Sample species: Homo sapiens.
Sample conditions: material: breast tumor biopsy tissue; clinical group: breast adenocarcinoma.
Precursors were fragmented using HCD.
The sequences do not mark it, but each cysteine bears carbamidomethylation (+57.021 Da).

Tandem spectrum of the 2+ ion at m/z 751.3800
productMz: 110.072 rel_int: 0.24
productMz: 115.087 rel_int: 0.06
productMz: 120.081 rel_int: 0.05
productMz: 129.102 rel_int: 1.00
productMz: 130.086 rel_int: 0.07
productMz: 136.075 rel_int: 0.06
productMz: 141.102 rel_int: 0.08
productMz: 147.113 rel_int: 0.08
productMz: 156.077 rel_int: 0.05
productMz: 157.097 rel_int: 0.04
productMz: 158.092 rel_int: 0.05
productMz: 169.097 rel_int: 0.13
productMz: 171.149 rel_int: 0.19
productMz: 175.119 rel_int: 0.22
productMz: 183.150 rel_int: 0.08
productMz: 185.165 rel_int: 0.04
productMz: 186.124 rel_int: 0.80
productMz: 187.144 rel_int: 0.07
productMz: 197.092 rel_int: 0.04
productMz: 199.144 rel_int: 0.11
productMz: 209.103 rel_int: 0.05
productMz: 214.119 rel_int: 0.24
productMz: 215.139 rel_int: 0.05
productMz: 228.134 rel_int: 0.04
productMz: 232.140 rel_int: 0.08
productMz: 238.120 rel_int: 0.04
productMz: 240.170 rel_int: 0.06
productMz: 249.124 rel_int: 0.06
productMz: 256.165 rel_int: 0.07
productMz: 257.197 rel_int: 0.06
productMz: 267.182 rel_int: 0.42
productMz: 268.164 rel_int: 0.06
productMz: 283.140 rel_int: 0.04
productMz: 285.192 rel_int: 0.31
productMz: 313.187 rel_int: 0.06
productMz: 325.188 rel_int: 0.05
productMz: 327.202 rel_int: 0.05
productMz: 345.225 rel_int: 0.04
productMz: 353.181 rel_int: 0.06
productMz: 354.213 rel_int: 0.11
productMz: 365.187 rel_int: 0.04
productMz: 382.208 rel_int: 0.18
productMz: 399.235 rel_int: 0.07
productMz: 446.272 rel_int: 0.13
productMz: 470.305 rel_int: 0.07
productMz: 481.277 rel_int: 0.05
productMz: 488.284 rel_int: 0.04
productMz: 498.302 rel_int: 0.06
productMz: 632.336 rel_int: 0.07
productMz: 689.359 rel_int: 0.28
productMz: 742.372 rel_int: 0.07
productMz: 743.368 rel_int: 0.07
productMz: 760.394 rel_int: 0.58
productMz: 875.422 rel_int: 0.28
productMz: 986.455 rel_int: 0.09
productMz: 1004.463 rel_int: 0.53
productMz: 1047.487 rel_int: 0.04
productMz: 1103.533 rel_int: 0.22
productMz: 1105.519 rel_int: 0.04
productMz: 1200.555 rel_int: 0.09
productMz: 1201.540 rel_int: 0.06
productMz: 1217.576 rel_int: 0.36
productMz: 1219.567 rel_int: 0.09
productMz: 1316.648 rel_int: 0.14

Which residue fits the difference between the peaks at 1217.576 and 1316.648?
The interval measures 99.072 and matches valine (V), residue mass 99.068.

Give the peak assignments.
b2+ 186.124, y8+ 760.394, y10+ 1004.463, b3-H2O+ 267.182, y12+ 1217.576, b3+ 285.192, y9+ 875.422, y7+ 689.359, VN internal 214.119, y1+ 175.119, y11+ 1103.533, b4-NH3+ 382.208, y13+ 1316.648, b2-NH3+ 169.097, y4+ 446.272, y10-H2O+ 986.455, y12-NH3+ 1200.555, y2+ 232.140, y6+ 632.336, b4+ 399.235, y8-NH3+ 743.368, TL-CO internal 187.144, b7+ 742.372, a5+ 470.305, b3-NH3+ 268.164, b5+ 498.302, VNV internal 313.187, a3+ 257.197, b5-NH3+ 481.277, y1-NH3+ 158.092, TL internal 215.139, y3+ 345.225

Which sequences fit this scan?
* GKVNVEDAGGETLGR [90%]

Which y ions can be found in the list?
y1, y2, y3, y4, y6, y7, y8, y9, y10, y11, y12 and y13.

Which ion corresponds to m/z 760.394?
That's y8+ at m/z 760.394, in other words the last 8 residues (AGGETLGR), charge 1+.

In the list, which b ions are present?
b2, b3, b4, b5 and b7.